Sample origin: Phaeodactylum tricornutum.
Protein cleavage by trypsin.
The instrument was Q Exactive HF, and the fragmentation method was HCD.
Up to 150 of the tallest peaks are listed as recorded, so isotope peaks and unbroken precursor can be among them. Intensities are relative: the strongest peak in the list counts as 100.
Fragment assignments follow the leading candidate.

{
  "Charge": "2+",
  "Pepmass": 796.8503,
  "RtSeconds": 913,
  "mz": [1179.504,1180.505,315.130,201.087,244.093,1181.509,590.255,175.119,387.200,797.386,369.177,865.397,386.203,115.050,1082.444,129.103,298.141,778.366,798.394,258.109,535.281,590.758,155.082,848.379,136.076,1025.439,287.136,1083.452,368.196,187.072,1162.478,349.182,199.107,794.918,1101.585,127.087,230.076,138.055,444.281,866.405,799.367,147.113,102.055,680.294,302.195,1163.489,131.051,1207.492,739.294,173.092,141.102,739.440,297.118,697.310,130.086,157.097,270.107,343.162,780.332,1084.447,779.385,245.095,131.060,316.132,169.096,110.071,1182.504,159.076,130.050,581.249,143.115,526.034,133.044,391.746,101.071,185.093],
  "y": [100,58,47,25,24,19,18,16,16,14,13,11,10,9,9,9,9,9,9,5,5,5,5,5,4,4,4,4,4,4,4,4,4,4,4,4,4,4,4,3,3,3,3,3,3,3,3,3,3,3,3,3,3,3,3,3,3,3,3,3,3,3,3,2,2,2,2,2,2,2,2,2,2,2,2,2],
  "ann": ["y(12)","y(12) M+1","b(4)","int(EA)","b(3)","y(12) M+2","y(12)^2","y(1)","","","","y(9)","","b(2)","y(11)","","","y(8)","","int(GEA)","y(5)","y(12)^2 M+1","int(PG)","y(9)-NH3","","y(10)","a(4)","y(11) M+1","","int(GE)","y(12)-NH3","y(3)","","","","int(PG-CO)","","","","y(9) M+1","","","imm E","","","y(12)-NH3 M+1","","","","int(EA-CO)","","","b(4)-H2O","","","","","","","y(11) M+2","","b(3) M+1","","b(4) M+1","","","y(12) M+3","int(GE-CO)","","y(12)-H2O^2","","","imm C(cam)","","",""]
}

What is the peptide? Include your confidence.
{"GGEAVPGC[Carbamidomethyl]SGGESVSSR": "high"}

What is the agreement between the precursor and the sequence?
Calc. m/z 796.8521, error -2.3 ppm.

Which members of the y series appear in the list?
y1, y3, y5, y8, y9, y10, y11 and y12.

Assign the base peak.
m/z 1179.504, ion y(12), the last 12 residues (PGCSGGESVSSR), charge 1+.

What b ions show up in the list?
b2, b3 and b4.